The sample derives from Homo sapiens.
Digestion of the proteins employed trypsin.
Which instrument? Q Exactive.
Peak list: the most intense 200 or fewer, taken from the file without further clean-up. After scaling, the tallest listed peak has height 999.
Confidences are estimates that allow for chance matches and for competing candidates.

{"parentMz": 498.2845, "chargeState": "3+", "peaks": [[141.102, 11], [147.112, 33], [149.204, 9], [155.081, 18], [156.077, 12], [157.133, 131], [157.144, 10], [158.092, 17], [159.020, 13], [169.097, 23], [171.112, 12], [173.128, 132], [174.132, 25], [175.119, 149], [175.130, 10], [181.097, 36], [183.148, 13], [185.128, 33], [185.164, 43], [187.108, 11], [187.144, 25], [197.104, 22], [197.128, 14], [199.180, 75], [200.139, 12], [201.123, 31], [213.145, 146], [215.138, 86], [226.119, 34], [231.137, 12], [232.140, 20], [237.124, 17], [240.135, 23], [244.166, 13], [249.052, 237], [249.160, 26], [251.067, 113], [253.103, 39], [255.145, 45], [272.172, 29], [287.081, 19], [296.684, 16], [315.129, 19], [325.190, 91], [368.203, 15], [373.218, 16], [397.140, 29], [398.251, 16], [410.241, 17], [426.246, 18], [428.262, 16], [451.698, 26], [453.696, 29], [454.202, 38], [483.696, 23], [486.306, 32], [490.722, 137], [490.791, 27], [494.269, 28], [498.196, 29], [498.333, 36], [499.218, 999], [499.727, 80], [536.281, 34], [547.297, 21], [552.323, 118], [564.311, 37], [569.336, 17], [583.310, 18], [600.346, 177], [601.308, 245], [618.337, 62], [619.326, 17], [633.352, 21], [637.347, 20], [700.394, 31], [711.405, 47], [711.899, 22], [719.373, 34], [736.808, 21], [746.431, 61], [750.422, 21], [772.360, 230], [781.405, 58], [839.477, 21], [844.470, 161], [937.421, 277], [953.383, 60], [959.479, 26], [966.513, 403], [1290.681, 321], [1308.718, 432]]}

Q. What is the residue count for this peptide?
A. 14 residues in total.

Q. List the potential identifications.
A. ALGRPGPPFNITPR
Conf.: very strong, 99%

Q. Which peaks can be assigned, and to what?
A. 1308.718: y12, 600.346: y5, 844.470: y7, 175.119: y1, 157.133: a2, 552.323: b6, 325.190: b7++, 746.431: b8, 711.405: y13++, 255.145: y2-NH3, 185.128: b2, 486.306: y4, 272.172: y2, 583.310: y5-NH3, 158.092: y1-NH3, 398.251: b4, 373.218: y3, 368.203: int GRPG

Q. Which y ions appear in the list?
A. y1, y2, y3, y4, y5, y7, y12 and y13.

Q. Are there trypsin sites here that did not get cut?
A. The peptide contains none.

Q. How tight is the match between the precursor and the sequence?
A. The m/z should be 498.2843 in theory, so the error is +0.4 ppm.

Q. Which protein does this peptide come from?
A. Dysferlin (DYSF, O75923), residues 1793 to 1806.